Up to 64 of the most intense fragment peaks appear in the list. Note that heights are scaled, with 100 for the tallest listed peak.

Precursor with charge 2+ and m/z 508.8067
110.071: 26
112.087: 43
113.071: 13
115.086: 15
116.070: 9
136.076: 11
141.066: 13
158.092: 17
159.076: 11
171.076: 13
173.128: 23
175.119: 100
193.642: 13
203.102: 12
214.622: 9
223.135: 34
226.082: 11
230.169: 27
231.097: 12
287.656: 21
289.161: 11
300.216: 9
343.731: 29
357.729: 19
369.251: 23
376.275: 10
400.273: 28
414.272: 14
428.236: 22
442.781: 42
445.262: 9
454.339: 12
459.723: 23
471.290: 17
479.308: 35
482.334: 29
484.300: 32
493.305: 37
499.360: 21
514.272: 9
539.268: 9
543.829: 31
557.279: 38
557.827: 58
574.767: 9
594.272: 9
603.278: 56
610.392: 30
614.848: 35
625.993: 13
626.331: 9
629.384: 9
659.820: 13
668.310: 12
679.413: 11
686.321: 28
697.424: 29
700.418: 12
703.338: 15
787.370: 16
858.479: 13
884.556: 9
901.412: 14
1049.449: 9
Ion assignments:
y1: 175.119
b4: 700.418
y1-NH3: 158.092
b2-H2O: 226.082
imm(R-NH3): 112.087
intact tag: 230.169
Possible peptides:
#1 QDVK[+229.1629]AAR | 30%
Neutral mass: 1015.599 Da

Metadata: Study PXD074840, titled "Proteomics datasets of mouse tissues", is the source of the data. Source species: Mus musculus. The sample: strain: C57BL/6N; sex: male and female mixed in TMT set. Proteins were cut into peptides with trypsin. The spectra come from Orbitrap Exploris 240, and fragmentation was by HCD.